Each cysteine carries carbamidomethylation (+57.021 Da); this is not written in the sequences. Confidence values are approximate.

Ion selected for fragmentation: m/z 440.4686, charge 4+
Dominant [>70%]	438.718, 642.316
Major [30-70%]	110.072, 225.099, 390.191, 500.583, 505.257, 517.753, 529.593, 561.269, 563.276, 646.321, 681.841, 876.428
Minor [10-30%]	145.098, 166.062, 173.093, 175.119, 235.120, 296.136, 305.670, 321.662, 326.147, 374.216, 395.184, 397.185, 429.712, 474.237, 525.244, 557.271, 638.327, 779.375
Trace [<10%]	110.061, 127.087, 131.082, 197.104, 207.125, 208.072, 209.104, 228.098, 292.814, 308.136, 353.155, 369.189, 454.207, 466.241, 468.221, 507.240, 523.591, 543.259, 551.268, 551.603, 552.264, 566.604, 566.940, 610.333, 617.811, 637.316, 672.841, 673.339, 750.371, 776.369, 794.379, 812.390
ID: ATSHAGLSSAPHHMAQR, probability 99%
Error: +4.1 ppm | Explained intensity: 86% | Cleavages seen: 15 of 16 | Source protein: Ankyrin repeat domain-containing protein 55 (ANKRD55, Q3KP44) | Species: Homo sapiens | Neutral mass: 1757.845 Da
Peak identities: 175.119: y1; 374.216: y3; 505.257: y4; 642.316: y5; 321.662: y5(2+); 779.375: y6; 390.191: y6(2+); 876.428: y7; 438.718: y7(2+); 292.814: y7(3+); 474.237: y8(2+); 517.753: y9(2+); 561.269: y10(2+); 617.811: y11(2+); 646.321: y12(2+); 681.841: y13(2+); 750.371: y14(2+); 500.583: y14(3+); 529.593: y15(3+); 563.276: y16(3+); 173.093: b2; 397.185: b4; 468.221: b5; 525.244: b6; 638.327: b7; 812.390: b9; 552.264: y10-H2O(2+); 637.316: y12-H2O(2+); 672.841: y13-H2O(2+); 794.379: b9-H2O; 145.098: a2; 369.189: a4; 610.333: a7; 197.104: SH-CO internal; 207.125: PH-CO internal; 209.104: HA internal; 225.099: SH internal; 235.120: PH internal; 296.136: SHA internal; 308.136: TSH-H2O internal; 326.147: TSH internal; 353.155: SHAG internal; 110.072: Imm-H; 673.339: y13-H2O(2+)+i

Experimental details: In terms of species, the sample is from Homo sapiens. The proteins had been digested by trypsin. Ion dissociation was performed by HCD.